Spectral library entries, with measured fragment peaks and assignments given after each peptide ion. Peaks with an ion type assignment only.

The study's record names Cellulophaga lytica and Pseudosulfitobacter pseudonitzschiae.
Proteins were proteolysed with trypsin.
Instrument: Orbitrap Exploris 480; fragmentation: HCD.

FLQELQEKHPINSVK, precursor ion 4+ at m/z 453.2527
- 101.071 (0.072) <imm(Q)>
- 110.071 (0.072) <imm(H)>
- 120.081 (1.000) <imm(F)>
- 129.102 (0.417) <y1-18>
- 130.086 (0.140) <y1-17>
- 147.113 (0.224) <y1>
- 233.165 (0.363) <a2>
- 242.151 (0.082) <int(LQ)>
- 246.182 (0.042) <y2>
- 258.109 (0.056) <int(QE)>
- 261.159 (0.081) <b2>
- 329.201 (0.165) <y6(2+)>
- 371.193 (0.061) <int(LQE)>
- 397.731 (0.067) <y7(2+)>
- 461.778 (0.033) <y8(2+)>
- 517.287 (0.077) <y13(3+)>
- 554.974 (0.063) <y14(3+)>
- 560.341 (0.044) <y5>
- 581.324 (0.064) <y10-18(2+)>
- 581.816 (0.088) <y10-17(2+)>
- 590.328 (0.062) <y10(2+)>
- 646.872 (0.103) <y11(2+)>
- 657.394 (0.283) <y6>
- 702.380 (0.041) <y12-18(2+)>
- 702.885 (0.046) <y12-17(2+)>
- 711.391 (0.165) <y12(2+)>
- 766.911 (0.081) <y13-17(2+)>
- 775.424 (0.047) <y13(2+)>
- 776.447 (0.056) <y7-18>
- 794.455 (0.075) <y7>
Posterior probability: 99%

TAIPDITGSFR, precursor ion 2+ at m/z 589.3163
- 120.081 (0.106) <imm(F)>
- 145.097 (0.076) <a2>
- 173.092 (0.289) <b2>
- 175.119 (0.052) <y1>
- 185.093 (0.044) <int(PD-28)>
- 213.087 (0.104) <int(PD)>
- 215.139 (0.029) <int(IT)>
- 286.177 (0.052) <b3>
- 326.171 (0.038) <int(IPD)>
- 437.724 (0.020) <y8-18(2+)>
- 446.730 (0.412) <y8(2+)>
- 466.239 (0.074) <y4>
- 503.271 (0.037) <y9(2+)>
- 680.374 (0.186) <y6>
- 795.402 (0.157) <y7>
- 892.454 (1.000) <y8>
Posterior probability: 99%